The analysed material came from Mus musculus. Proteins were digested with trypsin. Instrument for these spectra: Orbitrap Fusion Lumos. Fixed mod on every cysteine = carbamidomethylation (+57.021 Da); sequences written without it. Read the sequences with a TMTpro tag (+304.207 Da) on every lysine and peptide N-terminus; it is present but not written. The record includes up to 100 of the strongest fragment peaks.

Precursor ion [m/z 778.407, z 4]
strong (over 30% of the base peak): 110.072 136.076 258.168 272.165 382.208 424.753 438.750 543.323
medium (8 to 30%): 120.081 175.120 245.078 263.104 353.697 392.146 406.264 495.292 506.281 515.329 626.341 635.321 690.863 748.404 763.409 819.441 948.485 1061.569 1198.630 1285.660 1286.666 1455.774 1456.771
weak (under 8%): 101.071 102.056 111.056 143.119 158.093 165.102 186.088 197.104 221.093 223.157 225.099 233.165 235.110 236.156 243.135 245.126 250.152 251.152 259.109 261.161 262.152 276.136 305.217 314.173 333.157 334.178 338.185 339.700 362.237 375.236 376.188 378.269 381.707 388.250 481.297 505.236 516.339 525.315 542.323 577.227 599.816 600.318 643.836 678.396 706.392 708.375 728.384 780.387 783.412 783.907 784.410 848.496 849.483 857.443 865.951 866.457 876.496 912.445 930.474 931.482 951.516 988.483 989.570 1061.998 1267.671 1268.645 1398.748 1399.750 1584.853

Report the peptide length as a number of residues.
Residue count: 24.

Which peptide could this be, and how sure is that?
THYGLLFDEFQGLSHLEALEMLSR (firm)

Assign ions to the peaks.
101.071 imm. Q, 102.056 imm. E, 110.072 imm. H, 120.081 imm. F, 136.076 imm. Y, 158.093 y1-NH3+, 175.120 y1+, 186.088 internal QG, 197.104 internal SH-CO, 221.093 internal YG, 223.157 internal HL-CO, 225.099 internal SH, 233.165 internal LF-CO, 235.110 internal FD-CO, 243.135 internal LE, 245.078 internal DE, 245.126 y2-NH3+, 251.152 internal HL, 261.161 internal LF, 262.152 y2+, 263.104 internal FD, 272.165 b2++, 276.136 internal FQ, 305.217 cleaved tag, 314.173 internal LEA, 333.157 internal FQG, 334.178 internal YGL, 338.185 internal LSH, 353.697 b3++, 375.236 y3+, 376.188 internal LFD, 378.269 a1+, 382.208 b4++, 392.146 internal FDE, 406.264 b1+, 438.750 b5++, 495.292 b6++, 506.281 y4+, 515.329 a2+, 525.315 b2-H2O+, 543.323 b2+, 599.816 y10++, 600.318 y10++ 13C, 626.341 b8++, 635.321 y5+, 678.396 a3+, 690.863 b9++, 706.392 b3+, 728.384 y13++, 748.404 y6+, 763.409 b4+, 783.412 y20+++, 783.907 y14-NH3++, 784.410 y14-NH3++ 13C, 819.441 y7+, 848.496 a5+, 857.443 y15-NH3++, 865.951 y15++, 866.457 y15++ 13C, 876.496 b5+, 930.474 y16++, 948.485 y8+, 989.570 b6+, 1061.569 y9+, 1198.630 y10+, 1268.645 y11-NH3+, 1285.660 y11+, 1286.666 y11+ 13C, 1398.748 y12+, 1399.750 y12+ 13C, 1455.774 y13+, 1456.771 y13+ 13C

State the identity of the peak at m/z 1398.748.
Assignment for m/z 1398.748: y12+, i.e. the last 12 residues (LSHLEALEMLSR), charge 1+.